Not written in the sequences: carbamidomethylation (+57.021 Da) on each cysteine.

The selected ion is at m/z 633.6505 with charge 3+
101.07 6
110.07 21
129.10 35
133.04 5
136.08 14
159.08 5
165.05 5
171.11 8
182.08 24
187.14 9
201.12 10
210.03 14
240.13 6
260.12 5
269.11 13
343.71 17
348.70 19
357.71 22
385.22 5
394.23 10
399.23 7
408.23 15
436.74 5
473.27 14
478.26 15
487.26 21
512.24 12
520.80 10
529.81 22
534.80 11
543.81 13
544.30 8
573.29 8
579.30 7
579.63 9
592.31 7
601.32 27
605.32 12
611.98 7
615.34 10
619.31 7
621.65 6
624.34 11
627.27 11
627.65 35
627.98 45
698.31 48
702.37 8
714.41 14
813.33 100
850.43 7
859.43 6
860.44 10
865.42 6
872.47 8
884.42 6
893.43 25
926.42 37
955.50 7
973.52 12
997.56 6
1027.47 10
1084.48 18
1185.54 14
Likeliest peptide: IGCRKVTGTLDAN[Deamidated]RSSY 99%
Calculated monoisotopic mass: 1897.9316 Da; Intensity explained: 71%; Bonds covered: 13 of 16; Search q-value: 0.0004; Source protein: Fascin (FSCN1, Q16658); Precursor neutral mass: 1897.930 Da; Order taken from the database: C3-K5, R14-S15
Fragment ions: imm(C(cam)) at 133.04; imm(Y) at 136.08; internal TG at 159.08; b_2 at 171.11; y_1 at 182.08; internal VT at 201.12; internal TGT at 260.12; y_2 at 269.11; b_6-H2O++ at 348.70; b_6++ at 357.71; b_7-H2O++ at 399.23; b_7++ at 408.23; b_8++ at 436.74; b_9-H2O++ at 478.26; b_9++ at 487.26; y_4 at 512.24; b_10-H2O++ at 534.80; b_10++ at 543.81; internal CRKV at 544.30; b_11-H2O++ at 592.31; b_11++ at 601.32; b_5 at 615.34; y_5 at 627.27; parent-H2O+++ at 627.65; parent-NH3+++ at 627.98; y_6 at 698.31; b_6 at 714.41; y_7 at 813.33; b_16-H2O++ at 850.43; b_16++ at 859.43; b_8 at 872.47; y_16-H2O++ at 884.42; y_16++ at 893.43; y_8 at 926.42; b_9-H2O at 955.50; b_9 at 973.52; y_9 at 1027.47; y_10 at 1084.48; y_11 at 1185.54

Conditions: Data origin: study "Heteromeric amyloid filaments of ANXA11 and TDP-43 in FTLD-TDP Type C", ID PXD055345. Organism(s): Homo sapiens. Conditions of this sample: material: prefrontal cortex, sarkosyl-insoluble filament extract; clinical group: FTLD-TDP type C; extract: sarkosyl-insoluble, chymotrypsin digest; fraction: 3. Protein cleavage by chymotrypsin. Measured on Q Exactive Plus (HCD).